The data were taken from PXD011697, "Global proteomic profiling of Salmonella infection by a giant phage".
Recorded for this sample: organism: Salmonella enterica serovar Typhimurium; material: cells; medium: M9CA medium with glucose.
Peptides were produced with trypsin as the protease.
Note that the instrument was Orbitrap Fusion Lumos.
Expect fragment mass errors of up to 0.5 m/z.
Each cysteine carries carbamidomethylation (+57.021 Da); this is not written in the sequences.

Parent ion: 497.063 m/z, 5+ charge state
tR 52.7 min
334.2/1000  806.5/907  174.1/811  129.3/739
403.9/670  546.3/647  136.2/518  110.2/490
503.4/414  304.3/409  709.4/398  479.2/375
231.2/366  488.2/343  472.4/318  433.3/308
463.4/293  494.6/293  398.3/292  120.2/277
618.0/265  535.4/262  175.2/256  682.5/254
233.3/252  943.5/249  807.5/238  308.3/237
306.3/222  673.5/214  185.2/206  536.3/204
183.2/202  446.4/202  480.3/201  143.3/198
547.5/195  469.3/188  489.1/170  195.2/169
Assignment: KVIGHLAN[Deamidated]GNLEYKHPYLEER
Confidence: 80%
Other candidates: KVIGHLANGN[Deamidated]LEYKHPYLEER 10%
Observed mass: 2480.279 Da
Peak assignments for the leading candidate: 175.2 is y1 +R, 304.3 is y2 +E, 433.3 is y3 +E, 546.3 is y4 +L, 709.4 is y5 +Y, 806.5 is y6 +P, 403.9 is y6++, 943.5 is y7 +H, 472.4 is y7++, 618.0 is y9++ +YK, 682.5 is y10++ +E, 398.3 is b4, 535.4 is b5 +H, 446.4 is b9++, 503.4 is b10++ +N, 673.5 is y10-H2O++, 110.2 is imm. H, 136.2 is imm. Y, 547.5 is y4 iso1, 807.5 is y6 iso1